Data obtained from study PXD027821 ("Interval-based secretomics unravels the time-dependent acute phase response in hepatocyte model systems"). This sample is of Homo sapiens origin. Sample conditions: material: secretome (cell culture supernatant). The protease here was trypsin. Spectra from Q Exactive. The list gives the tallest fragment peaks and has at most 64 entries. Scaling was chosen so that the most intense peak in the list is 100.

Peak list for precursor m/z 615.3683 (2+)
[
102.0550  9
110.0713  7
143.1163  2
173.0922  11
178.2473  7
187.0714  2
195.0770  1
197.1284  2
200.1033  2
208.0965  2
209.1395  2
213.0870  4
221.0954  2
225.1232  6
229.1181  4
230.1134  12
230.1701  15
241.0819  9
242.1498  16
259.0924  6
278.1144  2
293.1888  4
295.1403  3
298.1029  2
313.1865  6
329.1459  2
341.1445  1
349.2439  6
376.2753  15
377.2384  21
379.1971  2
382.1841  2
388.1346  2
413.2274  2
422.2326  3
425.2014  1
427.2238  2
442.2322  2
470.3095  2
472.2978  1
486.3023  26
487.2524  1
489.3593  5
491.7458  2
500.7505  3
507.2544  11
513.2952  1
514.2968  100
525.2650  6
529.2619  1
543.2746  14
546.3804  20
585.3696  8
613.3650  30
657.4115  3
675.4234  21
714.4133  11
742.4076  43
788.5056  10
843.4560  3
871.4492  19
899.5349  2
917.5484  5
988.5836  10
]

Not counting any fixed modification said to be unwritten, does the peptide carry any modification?
Yes; a TMT 6/10/11-plex tag on K9.

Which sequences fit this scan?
{"LQAEIEGLK(tmt)": "very strong"}

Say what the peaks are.
102.0550 → immonium E
225.1232 → b2-17
230.1701 → intact tag
242.1498 → b2
313.1865 → b3
329.1459 → int QAE
376.2753 → y1
425.2014 → b4-17
442.2322 → b4
489.3593 → y2
546.3804 → y3
657.4115 → y4-18
675.4234 → y4
788.5056 → y5
899.5349 → y6-18
917.5484 → y6
988.5836 → y7